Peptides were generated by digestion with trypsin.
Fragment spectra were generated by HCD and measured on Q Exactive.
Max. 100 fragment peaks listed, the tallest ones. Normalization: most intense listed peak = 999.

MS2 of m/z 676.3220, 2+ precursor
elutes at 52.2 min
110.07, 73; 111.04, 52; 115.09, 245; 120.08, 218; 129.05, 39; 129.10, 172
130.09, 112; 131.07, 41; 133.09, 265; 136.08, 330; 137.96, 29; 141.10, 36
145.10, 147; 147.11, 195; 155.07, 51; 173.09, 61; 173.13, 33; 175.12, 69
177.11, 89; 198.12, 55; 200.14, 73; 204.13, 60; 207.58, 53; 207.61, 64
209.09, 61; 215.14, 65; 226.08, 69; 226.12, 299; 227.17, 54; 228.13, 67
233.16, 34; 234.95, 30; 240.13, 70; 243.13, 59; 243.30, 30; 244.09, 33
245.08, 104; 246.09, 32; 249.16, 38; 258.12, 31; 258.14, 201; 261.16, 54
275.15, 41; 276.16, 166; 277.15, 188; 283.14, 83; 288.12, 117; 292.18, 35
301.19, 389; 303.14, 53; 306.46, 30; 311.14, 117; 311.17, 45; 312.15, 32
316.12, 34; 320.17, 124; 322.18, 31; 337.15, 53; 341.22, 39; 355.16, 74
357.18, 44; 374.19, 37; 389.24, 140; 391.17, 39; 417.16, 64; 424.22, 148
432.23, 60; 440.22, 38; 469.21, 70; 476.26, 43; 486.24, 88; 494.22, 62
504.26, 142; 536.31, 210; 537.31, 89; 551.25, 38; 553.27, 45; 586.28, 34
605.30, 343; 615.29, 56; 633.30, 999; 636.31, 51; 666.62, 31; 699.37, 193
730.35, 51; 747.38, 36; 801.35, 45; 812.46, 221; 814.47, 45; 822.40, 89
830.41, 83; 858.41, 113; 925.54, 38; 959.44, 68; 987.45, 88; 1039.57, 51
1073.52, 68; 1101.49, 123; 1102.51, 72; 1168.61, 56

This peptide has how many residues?
The peptide is 12 residues long.

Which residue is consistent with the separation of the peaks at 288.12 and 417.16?
The difference is 129.04, which corresponds to glutamate (E), residue mass 129.04.

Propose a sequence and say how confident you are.
TADEIWGFMPGK - 0.99

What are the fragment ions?
y1 at 147.11, y2 at 204.13, y3 at 301.19, y4 at 432.23, y6 at 636.31, y7 at 822.40, b2 at 173.09, b3 at 288.12, b4 at 417.16, y1-18 at 129.10, y1-17 at 130.09, a2 at 145.10, immonium F at 120.08

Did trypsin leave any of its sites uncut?
None present.